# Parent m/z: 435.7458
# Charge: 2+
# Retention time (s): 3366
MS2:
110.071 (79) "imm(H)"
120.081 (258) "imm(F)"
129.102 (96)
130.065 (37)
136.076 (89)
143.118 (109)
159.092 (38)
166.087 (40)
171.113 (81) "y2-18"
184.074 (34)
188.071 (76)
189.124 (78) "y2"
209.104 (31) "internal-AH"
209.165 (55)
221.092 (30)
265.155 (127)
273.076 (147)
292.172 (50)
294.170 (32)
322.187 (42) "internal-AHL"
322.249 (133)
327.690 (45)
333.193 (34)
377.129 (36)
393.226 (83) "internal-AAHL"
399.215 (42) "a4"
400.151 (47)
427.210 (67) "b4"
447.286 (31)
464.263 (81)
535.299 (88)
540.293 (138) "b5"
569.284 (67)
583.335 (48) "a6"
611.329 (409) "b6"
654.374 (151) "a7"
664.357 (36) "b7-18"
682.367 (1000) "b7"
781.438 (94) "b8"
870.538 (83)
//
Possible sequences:
* FAAHLAAVA, firm, 98%
Modifications: none | Formula: C41H63N11O10 | Backbone bonds with an ion: 5 of 8 | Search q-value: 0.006 | Species: Homo sapiens | Order not shown by the fragments: F1-H4

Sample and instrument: The biological material was derived from Homo sapiens. Sample details: material: primary tumor tissue (colon); clinical group: colorectal adenocarcinoma; extract: HLA class I peptides (W6/32 immunoprecipitation). Protease treatment was omitted before the peptides were measured. Which instrument? Orbitrap Ascend.